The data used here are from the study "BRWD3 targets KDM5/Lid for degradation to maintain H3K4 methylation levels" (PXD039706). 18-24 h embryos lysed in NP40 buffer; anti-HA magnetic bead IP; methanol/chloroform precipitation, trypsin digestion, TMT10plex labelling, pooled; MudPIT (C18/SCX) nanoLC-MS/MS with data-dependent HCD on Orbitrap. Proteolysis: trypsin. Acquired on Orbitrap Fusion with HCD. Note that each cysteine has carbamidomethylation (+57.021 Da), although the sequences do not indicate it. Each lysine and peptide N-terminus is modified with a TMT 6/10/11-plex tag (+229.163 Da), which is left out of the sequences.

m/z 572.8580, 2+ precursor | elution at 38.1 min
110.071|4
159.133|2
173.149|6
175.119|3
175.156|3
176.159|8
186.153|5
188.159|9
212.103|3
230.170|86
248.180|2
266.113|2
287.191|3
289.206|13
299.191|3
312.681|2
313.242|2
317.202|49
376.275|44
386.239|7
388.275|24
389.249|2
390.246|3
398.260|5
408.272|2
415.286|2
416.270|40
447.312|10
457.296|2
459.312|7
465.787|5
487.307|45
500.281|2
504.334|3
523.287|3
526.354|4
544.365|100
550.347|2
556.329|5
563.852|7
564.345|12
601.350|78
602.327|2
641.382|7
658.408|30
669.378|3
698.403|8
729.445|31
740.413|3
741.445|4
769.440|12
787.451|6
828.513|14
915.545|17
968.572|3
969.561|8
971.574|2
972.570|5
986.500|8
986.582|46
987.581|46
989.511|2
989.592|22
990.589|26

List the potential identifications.
SVANPAK
Certainty: 99%

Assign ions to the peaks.
376.275 [y1], 447.312 [y2], 544.365 [y3], 658.408 [y4], 729.445 [y5], 828.513 [y6], 317.202 [b1], 416.270 [b2], 487.307 [b3], 601.350 [b4], 698.403 [b5], 769.440 [b6], 526.354 [y3-H2O], 641.382 [y4-NH3], 398.260 [b2-H2O], 289.206 [a1], 388.275 [a2], 459.312 [a3], 741.445 [a6], 563.852 [precursor-H2O(2+)], 564.345 [precursor-NH3(2+)], 212.103 [internal NP], 230.170 [intact tag]

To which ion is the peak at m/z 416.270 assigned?
At m/z 416.270: b2, corresponding to the first 2 residues (SV), charge 1+.